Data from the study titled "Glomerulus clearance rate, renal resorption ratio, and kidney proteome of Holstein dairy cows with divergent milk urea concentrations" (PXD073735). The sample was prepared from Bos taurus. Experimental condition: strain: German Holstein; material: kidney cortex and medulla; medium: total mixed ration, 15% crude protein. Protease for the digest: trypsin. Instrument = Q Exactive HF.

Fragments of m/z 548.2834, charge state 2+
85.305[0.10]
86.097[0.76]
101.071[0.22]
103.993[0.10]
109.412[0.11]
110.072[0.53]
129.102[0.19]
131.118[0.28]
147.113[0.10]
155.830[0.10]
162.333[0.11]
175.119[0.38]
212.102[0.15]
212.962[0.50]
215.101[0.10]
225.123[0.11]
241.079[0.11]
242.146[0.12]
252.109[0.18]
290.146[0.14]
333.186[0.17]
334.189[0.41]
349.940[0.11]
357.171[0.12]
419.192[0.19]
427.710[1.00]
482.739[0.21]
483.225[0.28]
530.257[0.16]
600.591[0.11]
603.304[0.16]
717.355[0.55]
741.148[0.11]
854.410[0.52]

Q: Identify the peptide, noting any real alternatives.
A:
1) IQHNALEDR (confidence 99%)

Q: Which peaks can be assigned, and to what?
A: 175.119: y1, 290.146: y2, 419.192: y3, 603.304: y5, 717.355: y6, 854.410: y7, 427.710: y7++, 242.146: b2, 482.739: y8-H2O++, 483.225: y8-NH3++, 225.123: b2-NH3, 252.109: HN internal, 86.097: imm. L/I, 101.071: imm. Q, 110.072: imm. H

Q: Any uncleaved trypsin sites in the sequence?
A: There are none.

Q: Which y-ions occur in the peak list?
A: y1, y2, y3, y5, y6 and y7.